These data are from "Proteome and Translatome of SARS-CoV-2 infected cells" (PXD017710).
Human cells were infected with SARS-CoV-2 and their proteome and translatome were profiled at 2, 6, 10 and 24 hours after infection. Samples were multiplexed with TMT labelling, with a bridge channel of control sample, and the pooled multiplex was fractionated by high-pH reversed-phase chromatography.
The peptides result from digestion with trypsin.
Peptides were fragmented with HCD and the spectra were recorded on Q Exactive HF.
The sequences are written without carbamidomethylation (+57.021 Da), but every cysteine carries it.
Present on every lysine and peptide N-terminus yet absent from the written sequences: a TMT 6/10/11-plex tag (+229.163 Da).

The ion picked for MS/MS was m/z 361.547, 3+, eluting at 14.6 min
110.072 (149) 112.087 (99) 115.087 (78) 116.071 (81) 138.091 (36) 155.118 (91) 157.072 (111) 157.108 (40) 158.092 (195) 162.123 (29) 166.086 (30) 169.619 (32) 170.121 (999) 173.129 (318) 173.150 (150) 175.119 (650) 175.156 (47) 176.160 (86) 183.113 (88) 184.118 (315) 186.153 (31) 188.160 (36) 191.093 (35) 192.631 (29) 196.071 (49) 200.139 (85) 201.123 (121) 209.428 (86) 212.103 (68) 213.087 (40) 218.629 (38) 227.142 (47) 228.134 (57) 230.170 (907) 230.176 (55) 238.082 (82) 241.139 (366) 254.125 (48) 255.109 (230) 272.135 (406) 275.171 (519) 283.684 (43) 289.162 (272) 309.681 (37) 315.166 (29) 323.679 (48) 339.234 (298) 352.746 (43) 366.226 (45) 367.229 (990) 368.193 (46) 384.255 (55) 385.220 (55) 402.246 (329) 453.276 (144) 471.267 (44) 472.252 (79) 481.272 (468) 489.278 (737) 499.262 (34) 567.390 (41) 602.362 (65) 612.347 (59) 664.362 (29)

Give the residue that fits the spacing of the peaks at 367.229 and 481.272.
Difference 114.043, in line with asparagine (N) (residue mass 114.043).

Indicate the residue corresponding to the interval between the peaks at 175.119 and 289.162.
The peaks are 114.043 apart, matching asparagine (N) with residue mass 114.043.

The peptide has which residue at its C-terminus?
R, arginine.

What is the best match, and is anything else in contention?
HNLSLNR
Confidence: 99%

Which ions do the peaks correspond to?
{"b1": 367.229, "tag ion": 230.170, "y4": 489.278, "y1": 175.119, "b2": 481.272, "y2-NH3": 272.135, "b2++": 241.139, "y3": 402.246, "internal-LS-CO": 173.129, "b1++": 184.118, "a1": 339.234, "y2": 289.162, "y1-NH3": 158.092, "immonium H": 110.072, "a2": 453.276, "internal-LS": 201.123, "immonium R-NH3": 112.087, "internal-LS-H2O": 183.113, "internal-NL-CO": 200.139, "y4-NH3": 472.252, "y5": 602.362, "internal-NL": 228.134, "y3-NH3": 385.220, "y4-H2O": 471.267, "y1-H2O": 157.108, "b4-NH3": 664.362, "internal-NLS": 315.166}

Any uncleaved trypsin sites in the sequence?
Missed sites: 0.

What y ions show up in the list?
y1, y2, y3, y4 and y5.

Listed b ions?
b1 and b2.